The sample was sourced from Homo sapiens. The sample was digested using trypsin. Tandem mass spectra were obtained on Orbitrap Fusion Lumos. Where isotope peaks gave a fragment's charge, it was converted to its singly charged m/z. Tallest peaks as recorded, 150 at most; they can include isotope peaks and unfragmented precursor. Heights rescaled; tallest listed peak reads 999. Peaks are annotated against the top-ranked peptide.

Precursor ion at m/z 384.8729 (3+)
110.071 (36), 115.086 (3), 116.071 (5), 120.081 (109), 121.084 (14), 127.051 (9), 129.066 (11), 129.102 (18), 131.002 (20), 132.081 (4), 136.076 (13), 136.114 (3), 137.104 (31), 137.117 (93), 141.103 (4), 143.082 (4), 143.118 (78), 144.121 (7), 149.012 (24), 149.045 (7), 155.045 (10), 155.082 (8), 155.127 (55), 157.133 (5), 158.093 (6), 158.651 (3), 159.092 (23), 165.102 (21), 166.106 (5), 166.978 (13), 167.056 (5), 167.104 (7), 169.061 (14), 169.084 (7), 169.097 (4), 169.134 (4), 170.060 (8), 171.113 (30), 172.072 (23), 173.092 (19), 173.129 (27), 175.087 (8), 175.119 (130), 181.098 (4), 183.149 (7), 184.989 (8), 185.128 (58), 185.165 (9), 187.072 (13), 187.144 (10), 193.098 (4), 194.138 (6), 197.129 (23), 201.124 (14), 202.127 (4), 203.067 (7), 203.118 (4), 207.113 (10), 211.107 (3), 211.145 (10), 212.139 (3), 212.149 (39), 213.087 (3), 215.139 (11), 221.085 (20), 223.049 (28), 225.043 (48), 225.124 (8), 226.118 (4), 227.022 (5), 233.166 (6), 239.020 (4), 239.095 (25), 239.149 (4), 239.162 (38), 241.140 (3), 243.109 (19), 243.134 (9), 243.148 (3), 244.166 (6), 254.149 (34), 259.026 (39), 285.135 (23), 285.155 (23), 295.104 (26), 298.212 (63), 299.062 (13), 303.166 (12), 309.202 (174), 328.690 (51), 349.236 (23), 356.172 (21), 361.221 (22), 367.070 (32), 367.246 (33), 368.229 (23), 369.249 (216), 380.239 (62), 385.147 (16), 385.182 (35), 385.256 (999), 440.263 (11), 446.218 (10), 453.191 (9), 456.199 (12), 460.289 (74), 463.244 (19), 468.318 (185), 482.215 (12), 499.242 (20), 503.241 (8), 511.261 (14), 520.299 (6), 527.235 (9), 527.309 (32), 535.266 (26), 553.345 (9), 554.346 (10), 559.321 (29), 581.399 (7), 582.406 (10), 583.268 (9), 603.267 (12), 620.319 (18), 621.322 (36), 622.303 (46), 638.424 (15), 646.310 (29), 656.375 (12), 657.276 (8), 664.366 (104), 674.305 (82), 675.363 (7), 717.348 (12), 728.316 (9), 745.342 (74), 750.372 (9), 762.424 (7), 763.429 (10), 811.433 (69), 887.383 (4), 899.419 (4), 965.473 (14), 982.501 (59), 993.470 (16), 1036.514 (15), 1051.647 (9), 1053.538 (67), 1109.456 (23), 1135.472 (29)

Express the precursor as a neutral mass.
1151.597 Da, found by subtracting 1.00728 from the m/z and multiplying the difference by 3.

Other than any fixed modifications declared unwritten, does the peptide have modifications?
Modified: yes (a heavy SILAC label on K11).

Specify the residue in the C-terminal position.
The residue is lysine (K).

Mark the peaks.
mz,ion
309.202,y3
120.081,F immonium
664.366,y6
137.117,y1-H2O
143.118,a2
811.433,y7
1053.538,y10
380.239,y4
982.501,y9
155.127,y1
212.149,y2
110.071,H immonium
527.309,y5
171.113,b2
356.172,int HFA
243.109,int AGN
463.244,y8++
1036.514,y10-NH3
121.084,F immonium iso1
965.473,y9-NH3
456.199,int GNFH
503.241,int FHFA
144.121,a2 iso1
194.138,y2-H2O
226.118,int APG

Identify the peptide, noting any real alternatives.
#1 VAGNFHFAPGK[+8.0142]: near certain, 99%